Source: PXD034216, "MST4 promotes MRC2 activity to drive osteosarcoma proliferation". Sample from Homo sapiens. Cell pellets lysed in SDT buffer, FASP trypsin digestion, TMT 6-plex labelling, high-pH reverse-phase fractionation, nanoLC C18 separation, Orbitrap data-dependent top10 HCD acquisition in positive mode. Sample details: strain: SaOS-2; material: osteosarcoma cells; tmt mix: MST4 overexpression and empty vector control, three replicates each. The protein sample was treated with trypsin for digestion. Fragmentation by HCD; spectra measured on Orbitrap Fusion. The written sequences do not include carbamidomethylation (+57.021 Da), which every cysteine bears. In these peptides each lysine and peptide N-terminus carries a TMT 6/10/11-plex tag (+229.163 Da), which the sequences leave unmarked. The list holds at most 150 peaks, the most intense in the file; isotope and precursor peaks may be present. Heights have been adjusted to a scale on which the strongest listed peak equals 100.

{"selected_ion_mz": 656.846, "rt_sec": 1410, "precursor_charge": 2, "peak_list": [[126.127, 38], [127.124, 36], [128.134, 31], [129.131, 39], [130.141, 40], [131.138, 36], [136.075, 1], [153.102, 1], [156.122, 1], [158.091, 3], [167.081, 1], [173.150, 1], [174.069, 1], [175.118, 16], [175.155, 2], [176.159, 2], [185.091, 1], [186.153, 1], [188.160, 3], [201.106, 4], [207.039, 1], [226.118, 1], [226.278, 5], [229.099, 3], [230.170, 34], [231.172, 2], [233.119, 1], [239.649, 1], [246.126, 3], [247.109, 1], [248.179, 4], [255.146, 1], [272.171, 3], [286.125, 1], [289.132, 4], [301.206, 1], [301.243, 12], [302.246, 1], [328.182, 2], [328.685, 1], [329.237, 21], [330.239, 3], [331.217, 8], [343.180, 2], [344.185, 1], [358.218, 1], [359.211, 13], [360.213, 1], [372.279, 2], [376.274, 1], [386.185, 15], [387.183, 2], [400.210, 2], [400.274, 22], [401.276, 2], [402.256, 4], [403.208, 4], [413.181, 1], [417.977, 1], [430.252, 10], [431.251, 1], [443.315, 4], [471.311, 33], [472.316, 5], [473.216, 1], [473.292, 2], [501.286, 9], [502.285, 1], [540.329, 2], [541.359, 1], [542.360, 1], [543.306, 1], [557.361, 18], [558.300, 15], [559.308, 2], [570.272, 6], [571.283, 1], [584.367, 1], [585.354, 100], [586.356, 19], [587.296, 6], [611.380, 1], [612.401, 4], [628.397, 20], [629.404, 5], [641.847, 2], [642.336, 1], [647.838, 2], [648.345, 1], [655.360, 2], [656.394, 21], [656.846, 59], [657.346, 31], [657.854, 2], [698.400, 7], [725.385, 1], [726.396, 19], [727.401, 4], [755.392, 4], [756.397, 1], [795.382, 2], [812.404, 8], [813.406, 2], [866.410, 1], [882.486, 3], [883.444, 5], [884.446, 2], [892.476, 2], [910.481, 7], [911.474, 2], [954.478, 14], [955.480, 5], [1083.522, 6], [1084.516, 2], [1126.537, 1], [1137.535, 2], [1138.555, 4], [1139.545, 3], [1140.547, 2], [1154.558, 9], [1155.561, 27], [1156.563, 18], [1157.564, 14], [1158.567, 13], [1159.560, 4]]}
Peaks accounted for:
- 175.118: y(1)
- 403.208: y(3)
- 587.296: y(5)
- 755.392: y(7)
- 812.404: y(8)
- 883.444: y(9)
- 954.478: y(10)
- 359.211: b(1)
- 430.252: b(2)
- 501.286: b(3)
- 558.300: b(4)
- 726.396: b(6)
- 910.481: b(8)
- 158.091: y(1)-NH3
- 289.132: y(2)-NH3
- 386.185: y(3)-NH3
- 473.216: y(4)-NH3
- 570.272: y(5)-NH3
- 795.382: y(8)-NH3
- 866.410: y(9)-NH3
- 892.476: b(8)-H2O
- 331.217: a(1)
- 402.256: a(2)
- 473.292: a(3)
- 698.400: a(6)
- 882.486: a(8)
- 647.838: parent-H2O^2
- 656.846: parent^2
- 226.118: internal AGP
- 413.181: internal PSPM
- 230.170: tag ion
- 126.127: reporter ion
- 127.124: reporter ion
- 128.134: reporter ion
- 129.131: reporter ion
- 130.141: reporter ion
- 131.138: reporter ion
- 231.172: tag ion iso1
- 360.213: b(1) iso1
- 431.251: b(2) iso1
- 502.285: b(3) iso1
- 559.308: b(4) iso1
- 648.345: parent-H2O^2 iso1
- 657.346: parent^2 iso1
- 657.854: parent^2 iso2
- 727.401: b(6) iso1
- 756.397: y(7) iso1
- 813.406: y(8) iso1
- 884.446: y(9) iso1
- 955.480: y(10) iso1
Peptide call: EAAGPAPSPMR (high)
Modifications: only the fixed ones | Backbone bonds with an ion: 7 of 10 | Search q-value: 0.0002 | Source protein: Cell division cycle protein 20 homolog (CDC20, Q12834)